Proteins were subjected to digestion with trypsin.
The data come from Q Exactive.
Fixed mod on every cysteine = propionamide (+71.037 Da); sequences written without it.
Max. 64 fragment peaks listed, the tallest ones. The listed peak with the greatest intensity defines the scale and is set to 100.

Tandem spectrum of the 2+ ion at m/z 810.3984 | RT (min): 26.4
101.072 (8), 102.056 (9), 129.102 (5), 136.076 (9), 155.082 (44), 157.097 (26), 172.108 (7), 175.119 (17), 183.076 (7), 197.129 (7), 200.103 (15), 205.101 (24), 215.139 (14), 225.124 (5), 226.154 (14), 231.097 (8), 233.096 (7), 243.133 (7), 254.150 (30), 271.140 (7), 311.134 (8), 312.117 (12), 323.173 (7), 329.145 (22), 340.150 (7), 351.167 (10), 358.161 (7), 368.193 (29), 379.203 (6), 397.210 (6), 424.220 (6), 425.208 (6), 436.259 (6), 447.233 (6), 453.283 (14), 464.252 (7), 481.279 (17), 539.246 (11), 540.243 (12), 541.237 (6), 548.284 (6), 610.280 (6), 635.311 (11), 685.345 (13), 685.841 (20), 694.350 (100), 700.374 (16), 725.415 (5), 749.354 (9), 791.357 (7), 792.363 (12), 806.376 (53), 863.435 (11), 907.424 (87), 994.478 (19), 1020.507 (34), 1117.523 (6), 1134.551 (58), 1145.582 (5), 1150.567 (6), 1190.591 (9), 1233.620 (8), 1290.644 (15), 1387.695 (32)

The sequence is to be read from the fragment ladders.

Precursor m/z = 810.3984, charge = 2+, neutral mass = 1618.782 Da.

y ions in order from the C-terminus, measured from water plus a proton (19.018):
y1 175.119: +156.101 = R
y 447.233: +272.114 = a gap, not read here
y 548.284: +101.051 = T
y 635.311: +87.027 = S
y 749.354: +114.043 = N
y 806.376: +57.022 = G
y 907.424: +101.048 = T
y 1020.507: +113.083 = L/I
y 1134.551: +114.044 = N
y 1233.620: +99.069 = V
y 1290.644: +57.024 = G
y 1387.695: +97.051 = P
Subtract the last y ion from the whole peptide (MH+): 232.09 = a gap (could be M + T, in either order)

Result: (232.09 Da)PGVNLTGNST(272.114 Da)R, incomplete where a mass is shown. Any L could be I.

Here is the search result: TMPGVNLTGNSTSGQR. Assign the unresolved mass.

TM accounts for the 232.09 gap (calc. 232.088).
SGQ accounts for the 272.114 gap (calc. 272.112).
Peptide mass: 1618.773 Da (calculated).

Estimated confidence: almost certain
Peak labels: 175.119 (y1) | 447.233 (y4) | 548.284 (y5) | 635.311 (y6) | 749.354 (y7) | 806.376 (y8) | 907.424 (y9) | 1020.507 (y10) | 1134.551 (y11) | 1233.620 (y12) | 1290.644 (y13) | 1387.695 (y14) | 694.350 (y14++) | 233.096 (b2) | 1117.523 (y11-NH3) | 685.345 (y14-H2O++) | 685.841 (y14-NH3++) | 205.101 (a2) | 129.102 (int. GV-CO) | 155.082 (int. PG) | 157.097 (int. GV) | 197.129 (int. LT-H2O) | 215.139 (int. LT) | 254.150 (int. PGV) | 271.140 (int. GVN) | 368.193 (int. PGVN) | 481.279 (int. PGVNL) | 101.072 (imm Q)